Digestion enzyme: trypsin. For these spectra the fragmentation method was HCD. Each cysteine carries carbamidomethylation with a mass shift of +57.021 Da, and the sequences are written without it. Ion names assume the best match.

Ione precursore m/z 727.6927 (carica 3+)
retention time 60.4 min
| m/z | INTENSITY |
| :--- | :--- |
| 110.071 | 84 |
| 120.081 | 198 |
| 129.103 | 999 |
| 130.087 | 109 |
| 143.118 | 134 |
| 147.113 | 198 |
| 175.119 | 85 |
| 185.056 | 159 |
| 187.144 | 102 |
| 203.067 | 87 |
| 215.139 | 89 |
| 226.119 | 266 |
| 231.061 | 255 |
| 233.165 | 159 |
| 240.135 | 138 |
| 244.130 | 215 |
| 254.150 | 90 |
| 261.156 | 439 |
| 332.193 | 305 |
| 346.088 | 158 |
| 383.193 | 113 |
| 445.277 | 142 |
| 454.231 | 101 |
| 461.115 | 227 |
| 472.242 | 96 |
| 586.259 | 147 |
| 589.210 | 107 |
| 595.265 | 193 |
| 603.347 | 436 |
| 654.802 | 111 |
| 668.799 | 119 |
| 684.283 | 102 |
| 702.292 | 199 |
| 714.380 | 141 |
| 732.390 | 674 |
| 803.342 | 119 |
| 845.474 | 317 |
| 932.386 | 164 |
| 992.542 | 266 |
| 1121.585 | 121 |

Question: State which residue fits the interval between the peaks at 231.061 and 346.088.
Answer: With a residue mass of 115.027, aspartate (D) matches the gap of 115.027.

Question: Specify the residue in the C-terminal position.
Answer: Lysine, written K.

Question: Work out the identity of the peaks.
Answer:
ion	m/z
y1	147.11
y2	261.16
y3	332.19
y4	445.28
y6	603.35
y7	732.39
y8	845.47
y9	992.54
y10	1121.59
b2	231.06
b3	346.09
b4	461.12
b5	589.21
b6	702.29
b7	803.34
b8	932.39
b10++	595.27
b11++	668.80
y1-H2O	129.10
y1-NH3	130.09
y2-NH3	244.13
y7-H2O	714.38
b6-H2O	684.28
b10-H2O++	586.26
a2	203.07
int(LT-CO)	187.14
int(LT)	215.14
int(DDKL)	472.24
immonium F	120.08

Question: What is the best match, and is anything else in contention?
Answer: N[Deamidated]DDDKLTEKEFIEGTLANK
Assignment confidence: near certain, 99%

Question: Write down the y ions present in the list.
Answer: y1, y2, y3, y4, y6, y7, y8, y9 and y10.